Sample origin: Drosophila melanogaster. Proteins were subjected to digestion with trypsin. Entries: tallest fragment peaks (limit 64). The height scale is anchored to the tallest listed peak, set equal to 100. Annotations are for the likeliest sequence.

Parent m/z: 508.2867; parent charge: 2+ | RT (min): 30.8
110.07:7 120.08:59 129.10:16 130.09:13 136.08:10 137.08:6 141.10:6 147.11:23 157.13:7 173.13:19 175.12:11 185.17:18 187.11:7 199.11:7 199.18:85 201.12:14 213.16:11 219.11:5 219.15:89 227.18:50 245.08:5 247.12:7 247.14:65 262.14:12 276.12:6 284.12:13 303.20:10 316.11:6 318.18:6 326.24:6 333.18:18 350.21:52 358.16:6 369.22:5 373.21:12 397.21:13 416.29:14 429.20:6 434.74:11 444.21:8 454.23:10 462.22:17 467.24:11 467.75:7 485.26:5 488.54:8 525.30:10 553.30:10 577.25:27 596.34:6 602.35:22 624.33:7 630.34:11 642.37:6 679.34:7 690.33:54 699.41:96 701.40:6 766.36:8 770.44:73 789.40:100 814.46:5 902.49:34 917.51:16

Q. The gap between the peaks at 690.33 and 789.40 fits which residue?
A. The match is valine (V): gap 99.07, residue mass 99.07.

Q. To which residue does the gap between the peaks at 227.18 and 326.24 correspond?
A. The spacing of 99.06 matches valine (V), whose residue mass is 99.07.

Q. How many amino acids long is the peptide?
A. 9 residues.

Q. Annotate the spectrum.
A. 147.11: y1, 262.14: y2, 333.18: y3, 462.22: y4, 577.25: y5, 690.33: y6, 789.40: y7, 902.49: y8, 227.18: b2, 326.24: b3, 129.10: y1-H2O, 130.09: y1-NH3, 444.21: y4-H2O, 199.18: a2, 316.11: DEA internal, 358.16: LDE internal

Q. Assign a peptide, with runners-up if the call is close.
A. ILVLDEADK (99%)

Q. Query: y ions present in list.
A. y1, y2, y3, y4, y5, y6, y7 and y8.

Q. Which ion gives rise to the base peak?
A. The ion y7 gives the peak at m/z 789.40; it corresponds to the last 7 residues (VLDEADK), charge 1+.